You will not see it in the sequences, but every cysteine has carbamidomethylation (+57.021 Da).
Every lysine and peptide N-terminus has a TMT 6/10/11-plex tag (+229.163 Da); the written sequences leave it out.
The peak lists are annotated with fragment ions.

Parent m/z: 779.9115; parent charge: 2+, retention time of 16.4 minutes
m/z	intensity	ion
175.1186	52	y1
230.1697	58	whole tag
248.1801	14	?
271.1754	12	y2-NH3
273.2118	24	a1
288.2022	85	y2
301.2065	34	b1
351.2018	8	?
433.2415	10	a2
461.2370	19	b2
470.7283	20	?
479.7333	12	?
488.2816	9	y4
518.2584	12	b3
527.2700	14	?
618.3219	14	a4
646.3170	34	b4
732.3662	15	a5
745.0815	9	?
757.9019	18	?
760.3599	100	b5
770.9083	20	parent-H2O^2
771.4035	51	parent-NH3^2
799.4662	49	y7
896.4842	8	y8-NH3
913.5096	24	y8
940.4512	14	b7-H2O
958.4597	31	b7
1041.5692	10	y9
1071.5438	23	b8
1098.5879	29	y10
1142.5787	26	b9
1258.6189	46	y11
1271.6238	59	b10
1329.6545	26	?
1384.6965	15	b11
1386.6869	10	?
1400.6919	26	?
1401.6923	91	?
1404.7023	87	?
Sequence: ACGQNPTLAEIR (prob. 0.99)
Mods: only the fixed ones | Formula: C62[13C]4H112N19[15N]O21S | Calculated monoisotopic mass: 1557.8136 Da | Mass error: -3.3 ppm | Cleavages seen: 10 of 11 | Protein: Calmodulin (CTHT_0036700, G0S7L0) | Organism: Chaetomium thermophilum

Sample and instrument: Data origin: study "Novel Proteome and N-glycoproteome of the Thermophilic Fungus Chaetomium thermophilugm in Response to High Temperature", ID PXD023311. Organism(s): Thermochaetoides thermophila. Recorded for this sample: strain: CGMCC 3.17990; material: mycelium; medium: CCM medium; time: 3 days growth; temperature: 30, 50 and 55 °C mixed in one TMT set; fraction: 1. enzyme=trypsin. The peptide ions were fragmented by HCD; the mass spectrometer was Q Exactive Plus.